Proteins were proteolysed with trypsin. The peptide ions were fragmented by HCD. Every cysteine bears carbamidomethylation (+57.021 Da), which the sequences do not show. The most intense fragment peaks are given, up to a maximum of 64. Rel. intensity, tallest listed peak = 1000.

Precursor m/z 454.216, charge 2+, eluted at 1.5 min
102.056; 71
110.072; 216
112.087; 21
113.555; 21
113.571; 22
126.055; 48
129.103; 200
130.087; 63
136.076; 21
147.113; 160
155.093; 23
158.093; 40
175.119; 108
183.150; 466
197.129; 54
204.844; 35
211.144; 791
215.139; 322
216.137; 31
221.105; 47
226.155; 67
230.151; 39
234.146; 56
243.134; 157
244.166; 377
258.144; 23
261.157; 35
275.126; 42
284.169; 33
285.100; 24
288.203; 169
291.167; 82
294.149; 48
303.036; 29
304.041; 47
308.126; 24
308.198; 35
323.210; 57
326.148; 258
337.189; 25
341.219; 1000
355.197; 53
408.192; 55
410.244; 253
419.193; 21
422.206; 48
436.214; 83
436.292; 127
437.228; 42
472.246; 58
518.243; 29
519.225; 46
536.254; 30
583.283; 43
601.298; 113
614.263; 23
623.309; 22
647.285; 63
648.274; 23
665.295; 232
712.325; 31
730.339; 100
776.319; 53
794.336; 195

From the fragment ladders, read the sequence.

The precursor at m/z 454.216 with charge 2+ has a neutral mass of 906.417 Da.

y series from the C-terminal end, starting value H2O + H+ (19.018):
y1 147.113: +128.095 = K
y2 261.157: +114.044 = N
y3 408.192: +147.035 = M(+15.99)
y4 536.254: +128.062 = Q
y5 665.295: +129.041 = E
y6 794.336: +129.041 = E
Last y ion to whole peptide (MH+): 113.09 = L/I

Calculated mass 906.412 Da; matched peptide LEEQM[Oxidation]NK. The masses do not tell L from I, so that choice is not read from the ladders.

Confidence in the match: 0.99
Peak assignments: immonium E 102.056, y1-H2O 129.103, y1-NH3 130.087, y1 147.113, a2 215.139, b2 243.134, y2 261.157, y3 408.192, y4-H2O 518.243, y4-NH3 519.225, y4 536.254, y5-CH4SO 601.298, y5-H2O 647.285, y5-NH3 648.274, y5 665.295, y6-CH4SO 730.339, y6-H2O 776.319, y6 794.336